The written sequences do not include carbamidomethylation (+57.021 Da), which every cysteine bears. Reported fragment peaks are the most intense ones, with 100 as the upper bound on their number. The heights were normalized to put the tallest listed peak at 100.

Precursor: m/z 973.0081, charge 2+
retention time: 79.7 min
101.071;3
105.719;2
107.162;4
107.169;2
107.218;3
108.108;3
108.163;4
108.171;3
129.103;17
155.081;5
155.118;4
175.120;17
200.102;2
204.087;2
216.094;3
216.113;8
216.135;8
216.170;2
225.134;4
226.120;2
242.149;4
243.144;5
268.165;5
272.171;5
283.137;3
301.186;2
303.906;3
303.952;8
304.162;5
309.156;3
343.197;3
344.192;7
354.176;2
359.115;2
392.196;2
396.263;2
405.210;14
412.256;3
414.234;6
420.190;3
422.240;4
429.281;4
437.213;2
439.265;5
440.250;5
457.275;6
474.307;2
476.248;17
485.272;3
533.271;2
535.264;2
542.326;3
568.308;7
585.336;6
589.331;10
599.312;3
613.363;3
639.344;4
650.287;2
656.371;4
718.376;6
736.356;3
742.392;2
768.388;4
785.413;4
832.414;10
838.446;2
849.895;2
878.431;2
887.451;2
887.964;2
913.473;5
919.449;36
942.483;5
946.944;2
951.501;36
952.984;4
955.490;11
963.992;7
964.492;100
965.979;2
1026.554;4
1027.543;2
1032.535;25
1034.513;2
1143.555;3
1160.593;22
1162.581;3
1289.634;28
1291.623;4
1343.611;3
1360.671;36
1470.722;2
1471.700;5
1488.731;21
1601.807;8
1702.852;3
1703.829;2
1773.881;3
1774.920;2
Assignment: (+43.01)-KATLQAEQLSNELATER, probability 0.75 / K(+43.01)ATLQAEQLSNELATER, probability 0.15
These differ only in where the modification sits.
From protein: Myosin-11 (Myh11, O08638); Measured neutral mass: 1944.002 Da
Marked peaks for the first candidate: 101.071: Imm-Q, 175.120: y1, 200.102: int. QA, 225.134: b2-H2O, 226.120: b2-NH3, 242.149: int. LQ, 243.144: b2, 304.162: y2, 343.197: int. TLQ, 344.192: b3, 405.210: y3, 414.234: int. ATLQ, 429.281: a4, 439.265: b4-H2O, 440.250: b4-NH3, 457.275: b4, 476.248: y4, 568.308: b5-NH3, 585.336: b5, 589.331: y5, 639.344: b6-NH3, 656.371: b6, 718.376: y6, 736.356: y13-NH3^2, 768.388: b7-NH3, 785.413: b7, 832.414: y7, 887.451: y16^2, 913.473: b8, 919.449: y8, 963.992: prec-H2O^2, 964.492: prec-NH3^2, 1026.554: b9, 1032.535: y9, 1143.555: y10-NH3, 1160.593: y10, 1289.634: y11, 1360.671: y12, 1470.722: y13-H2O, 1471.700: y13-NH3, 1488.731: y13, 1601.807: y14, 1702.852: y15, 1773.881: y16

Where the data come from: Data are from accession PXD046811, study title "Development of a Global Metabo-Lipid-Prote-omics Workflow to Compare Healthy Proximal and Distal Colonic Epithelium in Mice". Sample origin: Mus musculus. Sample details: genotype: wild type; health: healthy. Proteins were cut into peptides with trypsin. Mass spectrometer: Q Exactive HF-X. Fragmentation method: HCD.